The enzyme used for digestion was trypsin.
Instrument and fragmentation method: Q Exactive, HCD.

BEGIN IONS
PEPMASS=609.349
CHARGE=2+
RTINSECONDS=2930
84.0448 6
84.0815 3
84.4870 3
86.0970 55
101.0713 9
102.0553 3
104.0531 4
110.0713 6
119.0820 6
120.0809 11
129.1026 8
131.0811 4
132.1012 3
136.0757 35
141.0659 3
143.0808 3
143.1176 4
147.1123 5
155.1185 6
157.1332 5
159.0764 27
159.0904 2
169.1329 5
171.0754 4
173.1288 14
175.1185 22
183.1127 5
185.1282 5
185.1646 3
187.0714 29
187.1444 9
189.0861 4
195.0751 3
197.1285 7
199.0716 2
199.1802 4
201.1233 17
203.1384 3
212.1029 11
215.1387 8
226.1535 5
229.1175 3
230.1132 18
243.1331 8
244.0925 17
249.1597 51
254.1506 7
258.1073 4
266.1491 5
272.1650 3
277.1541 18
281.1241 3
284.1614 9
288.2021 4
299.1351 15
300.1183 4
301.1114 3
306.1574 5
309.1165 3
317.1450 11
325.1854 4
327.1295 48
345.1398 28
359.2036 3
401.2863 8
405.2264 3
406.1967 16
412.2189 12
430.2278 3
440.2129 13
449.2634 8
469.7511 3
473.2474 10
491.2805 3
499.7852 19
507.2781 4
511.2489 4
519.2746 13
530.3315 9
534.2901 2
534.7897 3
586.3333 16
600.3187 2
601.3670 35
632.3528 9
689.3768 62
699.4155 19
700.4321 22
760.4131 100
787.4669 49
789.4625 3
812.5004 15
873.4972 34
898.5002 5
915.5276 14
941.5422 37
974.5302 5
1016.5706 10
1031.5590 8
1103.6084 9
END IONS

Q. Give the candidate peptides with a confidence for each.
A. YIEIILNSPR
Chance of being right: 0.95

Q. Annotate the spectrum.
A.
86.10  imm(L/I)
249.16  a2
941.54  y8
136.08  imm(Y)
175.12  y1
699.42  y6
277.15  b2
406.20  b3
586.33  y5
299.14  int. NSP
812.50  y7
519.27  b4
412.22  int. LNSP
473.25  y4
84.04  imm(E-H2O)
102.06  imm(E)
359.20  y3
281.12  int. NSP-H2O
Probable second peptide in the scan: LSTQSVAELLR (2+, m/z 608.85): b2 201.12, y2 288.20, y3 401.29, b4 430.23, y4 530.33, y5 601.37, y6 700.43, y7 787.47, y8 915.53, y9 1016.57, y10 1103.61